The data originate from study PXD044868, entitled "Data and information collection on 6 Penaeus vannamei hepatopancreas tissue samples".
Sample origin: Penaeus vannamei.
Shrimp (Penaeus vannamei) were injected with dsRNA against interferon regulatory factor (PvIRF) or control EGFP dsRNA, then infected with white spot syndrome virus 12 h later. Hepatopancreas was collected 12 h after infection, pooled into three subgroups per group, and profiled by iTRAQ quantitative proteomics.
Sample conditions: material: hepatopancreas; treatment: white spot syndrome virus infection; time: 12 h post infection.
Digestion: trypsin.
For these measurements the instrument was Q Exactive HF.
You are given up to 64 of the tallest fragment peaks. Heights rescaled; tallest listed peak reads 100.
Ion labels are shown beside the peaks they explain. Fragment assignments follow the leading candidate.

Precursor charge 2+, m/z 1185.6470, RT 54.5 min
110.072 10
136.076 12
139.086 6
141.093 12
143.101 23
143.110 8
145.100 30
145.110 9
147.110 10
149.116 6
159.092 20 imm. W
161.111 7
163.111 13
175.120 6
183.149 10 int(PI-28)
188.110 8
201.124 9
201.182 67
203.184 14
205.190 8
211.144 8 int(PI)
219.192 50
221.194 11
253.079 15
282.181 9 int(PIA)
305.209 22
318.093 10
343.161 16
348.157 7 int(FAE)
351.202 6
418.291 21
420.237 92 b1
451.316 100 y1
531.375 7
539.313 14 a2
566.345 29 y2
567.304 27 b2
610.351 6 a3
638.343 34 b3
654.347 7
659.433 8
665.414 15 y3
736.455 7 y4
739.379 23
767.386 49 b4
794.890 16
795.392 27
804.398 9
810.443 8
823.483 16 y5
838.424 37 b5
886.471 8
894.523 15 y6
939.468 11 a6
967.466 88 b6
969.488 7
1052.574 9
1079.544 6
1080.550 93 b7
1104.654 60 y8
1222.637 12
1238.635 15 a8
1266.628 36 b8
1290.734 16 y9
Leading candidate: (+304.21)-DFAEAELWPIASAVDK(+304.21)
Confidence in the match: near certain, 99%
Alternative assignments: none close
Mods: an iTRAQ 8-plex tag on the N-terminus and an iTRAQ 8-plex tag on K16; Theoretical neutral mass: 2369.2728 Da; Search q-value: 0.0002; Species: Penaeus vannamei; Measured neutral mass: 2369.279 Da